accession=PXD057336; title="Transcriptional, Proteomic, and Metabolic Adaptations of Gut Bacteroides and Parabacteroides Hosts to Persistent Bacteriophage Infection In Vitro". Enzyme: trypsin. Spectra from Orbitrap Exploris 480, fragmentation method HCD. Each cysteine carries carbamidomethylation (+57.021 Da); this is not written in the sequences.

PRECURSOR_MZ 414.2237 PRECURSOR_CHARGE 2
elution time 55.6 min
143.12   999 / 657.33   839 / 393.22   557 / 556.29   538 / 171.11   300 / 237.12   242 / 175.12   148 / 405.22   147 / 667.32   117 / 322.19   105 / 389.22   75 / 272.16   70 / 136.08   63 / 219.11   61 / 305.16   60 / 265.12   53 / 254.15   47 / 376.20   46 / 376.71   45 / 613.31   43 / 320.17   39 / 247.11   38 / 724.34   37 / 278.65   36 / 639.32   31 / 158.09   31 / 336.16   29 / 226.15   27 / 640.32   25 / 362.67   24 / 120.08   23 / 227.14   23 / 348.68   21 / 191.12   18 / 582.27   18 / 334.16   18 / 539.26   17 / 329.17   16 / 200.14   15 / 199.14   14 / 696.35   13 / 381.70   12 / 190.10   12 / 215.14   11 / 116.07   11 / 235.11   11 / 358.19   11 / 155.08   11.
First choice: GLTYAFR (0.99)
Mods: none | Formula: C39H58N10O10 | Monoisotopic mass: 826.4337 Da | Error: -1.1 ppm | Intensity explained: 90% | Backbone bonds with an ion: 5 of 6 | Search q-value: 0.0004
Peaks accounted for:
imm(F)	120.08
imm(Y)	136.08
a2	143.12
y1-NH3	158.09
b2	171.11
y1	175.12
int AF-CO	191.12
int LT	215.14
int AF	219.11
int YA	235.11
int TY-CO	237.12
int TY-H2O	247.11
b3-H2O	254.15
int TY	265.12
b3	272.16
y4++	278.65
y2-NH3	305.16
y5-H2O++	320.17
y2	322.19
y5++	329.17
int TYA	336.16
y3-NH3	376.20
y6-H2O++	376.71
y3	393.22
p-H2O++	405.22
y4-NH3	539.26
y4	556.29
y5-H2O	639.32
y5	657.33